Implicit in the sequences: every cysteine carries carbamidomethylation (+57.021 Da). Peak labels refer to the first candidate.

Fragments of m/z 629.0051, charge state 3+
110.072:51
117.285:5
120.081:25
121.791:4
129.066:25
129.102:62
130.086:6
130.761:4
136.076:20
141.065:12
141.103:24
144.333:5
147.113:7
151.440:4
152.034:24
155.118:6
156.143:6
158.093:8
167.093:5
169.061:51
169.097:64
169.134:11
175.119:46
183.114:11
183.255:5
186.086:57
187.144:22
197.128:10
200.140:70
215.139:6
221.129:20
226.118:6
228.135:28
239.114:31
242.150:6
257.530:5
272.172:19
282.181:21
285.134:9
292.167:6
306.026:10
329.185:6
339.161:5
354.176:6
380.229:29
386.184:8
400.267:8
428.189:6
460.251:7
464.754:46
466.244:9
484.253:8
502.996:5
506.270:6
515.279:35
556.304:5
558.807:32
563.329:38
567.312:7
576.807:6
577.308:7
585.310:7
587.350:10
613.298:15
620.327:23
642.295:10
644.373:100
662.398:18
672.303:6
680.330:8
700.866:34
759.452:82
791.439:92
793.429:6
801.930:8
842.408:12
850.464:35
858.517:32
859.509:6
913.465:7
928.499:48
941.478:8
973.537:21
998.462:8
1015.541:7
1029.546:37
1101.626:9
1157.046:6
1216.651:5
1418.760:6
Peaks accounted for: imm Y = 136.076 | a2 = 158.093 | b2-NH3 = 169.061 | y1 = 175.119 | b2 = 186.086 | y2 = 272.172 | internal PAL = 282.181 | b4 = 354.176 | y6^2 = 380.229 | y3 = 400.267 | internal PALW[Oxidation] = 484.253 | y4 = 563.329 | y14^3 = 567.312 | y5 = 662.398 | y11-H2O^2 = 700.866 | y6 = 759.452 | y13-NH3^2 = 793.429 | y13^2 = 801.930 | y14^2 = 850.464 | y7 = 858.517 | y8 = 973.537 | y9 = 1101.626 | y10 = 1216.651 | y11 = 1418.760
Sequence: GQPALW[Oxidation]DKDVPVYKPR - highly likely
Elemental formula: C87H133N23O24; Share of listed intensity explained: 33%; Bond coverage: 14 of 15; Source protein: Choline dehydrogenase, mitochondrial (CHDH, Q8NE62); Residues: 573-588; Taxon: Homo sapiens; Stretches of unproven order: G1-Q2

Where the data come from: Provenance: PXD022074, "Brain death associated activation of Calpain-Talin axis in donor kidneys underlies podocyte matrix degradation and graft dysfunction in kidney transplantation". Material from Homo sapiens was analysed. The sample: run type: fraction series; material: kidney cortex biopsy, pooled; fraction: gel slice 12. Proteins were cut into peptides with trypsin. Instrument for these spectra: Q Exactive HF.